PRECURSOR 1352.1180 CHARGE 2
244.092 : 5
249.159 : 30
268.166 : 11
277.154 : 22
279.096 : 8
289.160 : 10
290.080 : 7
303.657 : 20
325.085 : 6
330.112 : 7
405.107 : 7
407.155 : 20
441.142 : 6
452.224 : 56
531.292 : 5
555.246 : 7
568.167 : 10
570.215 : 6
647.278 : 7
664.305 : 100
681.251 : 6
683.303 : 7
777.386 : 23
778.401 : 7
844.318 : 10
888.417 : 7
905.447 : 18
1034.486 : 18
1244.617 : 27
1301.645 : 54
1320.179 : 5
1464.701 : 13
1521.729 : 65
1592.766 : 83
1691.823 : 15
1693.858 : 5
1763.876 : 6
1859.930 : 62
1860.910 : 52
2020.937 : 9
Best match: YIYDQ(+0.98)C(+57.02)PAVAGYGPIEQLPDYNR (tentative, 45%); alternatively YIYDQC(+57.02)PAVAGYGPIEQLPDYNR selected as M+1 (speculative, 25%)
Ion assignments (best match): 249.159 a2, 268.166 internal PAV, 277.154 b2, 279.096 internal YD, 289.160 y2, 290.080 internal Q(+0.98)C(+57.02), 405.107 internal DQ(+0.98)C(+57.02), 452.224 y3, 555.246 b4, 568.167 internal YDQ(+0.98)C(+57.02), 647.278 y5-NH3, 664.305 y5, 777.386 y6, 844.318 b6, 888.417 y7-NH3, 905.447 y7, 1034.486 y8, 1244.617 y10, 1301.645 y11, 1464.701 y12, 1521.729 y13, 1592.766 y14, 1691.823 y15, 1859.930 y17

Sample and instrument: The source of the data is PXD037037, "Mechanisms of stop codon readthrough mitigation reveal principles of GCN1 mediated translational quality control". Species in the dataset: Caenorhabditis elegans and Homo sapiens. The peptides come from proteins digested with trypsin. The instrument was Q Exactive HF, and the fragmentation method was HCD.